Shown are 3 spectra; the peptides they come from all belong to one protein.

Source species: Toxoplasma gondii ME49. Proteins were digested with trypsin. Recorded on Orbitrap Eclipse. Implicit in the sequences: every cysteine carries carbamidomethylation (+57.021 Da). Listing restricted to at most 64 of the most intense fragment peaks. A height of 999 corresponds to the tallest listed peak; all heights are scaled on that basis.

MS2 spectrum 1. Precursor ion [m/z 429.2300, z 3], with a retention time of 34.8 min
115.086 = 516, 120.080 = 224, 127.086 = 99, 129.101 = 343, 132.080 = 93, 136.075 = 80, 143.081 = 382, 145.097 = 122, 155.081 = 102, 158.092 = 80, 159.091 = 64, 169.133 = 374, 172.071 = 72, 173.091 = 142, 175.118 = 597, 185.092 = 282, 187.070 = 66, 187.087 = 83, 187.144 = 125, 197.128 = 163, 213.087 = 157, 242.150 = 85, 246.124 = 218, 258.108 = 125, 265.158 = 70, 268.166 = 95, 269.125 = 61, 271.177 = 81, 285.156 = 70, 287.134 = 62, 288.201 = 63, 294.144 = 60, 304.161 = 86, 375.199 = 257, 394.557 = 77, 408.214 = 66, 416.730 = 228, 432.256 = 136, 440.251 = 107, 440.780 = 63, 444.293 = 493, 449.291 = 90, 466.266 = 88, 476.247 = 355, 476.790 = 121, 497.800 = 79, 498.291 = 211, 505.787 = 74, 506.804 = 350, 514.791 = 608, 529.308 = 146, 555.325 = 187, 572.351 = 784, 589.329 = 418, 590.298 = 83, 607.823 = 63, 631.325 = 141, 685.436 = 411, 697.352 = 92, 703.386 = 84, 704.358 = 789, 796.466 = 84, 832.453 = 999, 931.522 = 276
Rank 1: AADPVKDLTAER, 99%
Peak labels: 115.086 -> a_2; 143.081 -> b_2; 145.097 -> TA-CO internal; 155.081 -> TA-H2O internal; 158.092 -> y_1-NH3; 169.133 -> PV-CO internal; 173.091 -> TA internal; 175.118 -> y_1; 185.092 -> DP-CO internal; 187.070 -> AD internal; 197.128 -> PV internal; 213.087 -> DP internal; 258.108 -> b_3; 287.134 -> y_2-NH3; 304.161 -> y_2; 375.199 -> y_3; 408.214 -> y_7-NH3++; 416.730 -> y_7++; 440.251 -> DPVK internal; 466.266 -> y_8++; 476.247 -> y_4; 505.787 -> y_9-H2O++; 514.791 -> y_9++; 589.329 -> y_5; 607.823 -> y_11++; 697.352 -> b_7; 704.358 -> y_6; 832.453 -> y_7; 931.522 -> y_8

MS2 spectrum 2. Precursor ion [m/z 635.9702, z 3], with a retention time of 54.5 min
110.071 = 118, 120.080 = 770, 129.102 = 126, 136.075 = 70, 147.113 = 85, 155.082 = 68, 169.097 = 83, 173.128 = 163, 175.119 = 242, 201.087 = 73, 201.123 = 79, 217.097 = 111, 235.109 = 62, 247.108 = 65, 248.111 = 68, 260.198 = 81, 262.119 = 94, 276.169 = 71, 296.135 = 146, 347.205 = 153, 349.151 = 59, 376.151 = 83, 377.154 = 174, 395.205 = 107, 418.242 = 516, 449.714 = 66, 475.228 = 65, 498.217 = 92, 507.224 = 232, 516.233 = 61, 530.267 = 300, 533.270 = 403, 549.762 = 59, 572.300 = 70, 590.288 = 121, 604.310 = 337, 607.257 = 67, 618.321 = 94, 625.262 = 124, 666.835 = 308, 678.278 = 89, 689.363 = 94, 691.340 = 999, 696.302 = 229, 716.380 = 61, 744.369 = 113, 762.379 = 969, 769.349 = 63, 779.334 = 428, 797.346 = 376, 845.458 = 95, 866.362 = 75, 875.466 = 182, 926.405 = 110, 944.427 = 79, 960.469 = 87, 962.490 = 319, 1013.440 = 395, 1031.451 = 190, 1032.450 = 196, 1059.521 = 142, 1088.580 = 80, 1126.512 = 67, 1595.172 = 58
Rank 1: ASHVDDATFSLASADAATR, 99%
Peak labels: 110.071 -> Imm-H; 120.080 -> Imm-F; 173.128 -> SL-CO internal; 175.119 -> y_1; 201.123 -> SL internal; 217.097 -> FS-H2O internal; 235.109 -> FS internal; 276.169 -> y_2; 296.135 -> b_3; 347.205 -> y_3; 395.205 -> b_4; 418.242 -> y_4; 507.224 -> b_10-H2O++; 516.233 -> b_10++; 533.270 -> y_5; 604.310 -> y_6; 607.257 -> b_6-H2O; 625.262 -> b_6; 678.278 -> b_7-H2O; 691.340 -> y_7; 696.302 -> b_7; 744.369 -> y_8-H2O; 762.379 -> y_8; 769.349 -> a_8; 779.334 -> b_8-H2O; 797.346 -> b_8; 875.466 -> y_9; 926.405 -> b_9-H2O; 944.427 -> b_9; 962.490 -> y_10; 1013.440 -> b_10-H2O; 1031.451 -> b_10; 1032.450 -> b_10 isotope; 1126.512 -> b_11-H2O

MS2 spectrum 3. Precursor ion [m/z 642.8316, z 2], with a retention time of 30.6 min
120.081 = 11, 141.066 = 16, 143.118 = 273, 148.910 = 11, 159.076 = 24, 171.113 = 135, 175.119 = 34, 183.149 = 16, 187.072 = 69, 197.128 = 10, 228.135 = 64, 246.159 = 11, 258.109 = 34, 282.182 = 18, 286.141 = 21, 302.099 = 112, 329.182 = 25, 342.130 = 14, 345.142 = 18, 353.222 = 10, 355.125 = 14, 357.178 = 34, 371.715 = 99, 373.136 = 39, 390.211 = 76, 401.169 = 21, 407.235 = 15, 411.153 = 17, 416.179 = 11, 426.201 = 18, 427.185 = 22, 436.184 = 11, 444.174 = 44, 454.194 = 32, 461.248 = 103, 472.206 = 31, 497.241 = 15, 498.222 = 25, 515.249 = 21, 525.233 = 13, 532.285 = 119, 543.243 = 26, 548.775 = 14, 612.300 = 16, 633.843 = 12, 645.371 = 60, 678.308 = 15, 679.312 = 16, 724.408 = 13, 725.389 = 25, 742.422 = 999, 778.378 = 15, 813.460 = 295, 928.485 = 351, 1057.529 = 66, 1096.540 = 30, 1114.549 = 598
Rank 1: AVGEDAPLAAGSAR, 99%
Peak labels: 141.066 -> SA-H2O internal; 143.118 -> a_2; 159.076 -> SA internal; 171.113 -> b_2; 175.119 -> y_1; 187.072 -> GE internal; 228.135 -> b_3; 246.159 -> y_2; 282.182 -> APL internal; 286.141 -> VGE internal; 302.099 -> GED internal; 329.182 -> a_4; 353.222 -> APLA internal; 357.178 -> b_4; 371.715 -> y_8++; 373.136 -> GEDA internal; 390.211 -> y_4; 401.169 -> VGED internal; 407.235 -> y_9++; 454.194 -> b_5-H2O; 461.248 -> y_5; 472.206 -> b_5; 515.249 -> a_6; 525.233 -> b_6-H2O; 532.285 -> y_6; 543.243 -> b_6; 548.775 -> y_12-H2O++; 645.371 -> y_7; 724.408 -> y_8-H2O; 725.389 -> y_8-NH3; 742.422 -> y_8; 813.460 -> y_9; 928.485 -> y_10; 1057.529 -> y_11; 1096.540 -> y_12-H2O; 1114.549 -> y_12

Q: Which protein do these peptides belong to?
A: Histone lysine methyltransferase, SET, putative (TGME49_292170, S8F0I2).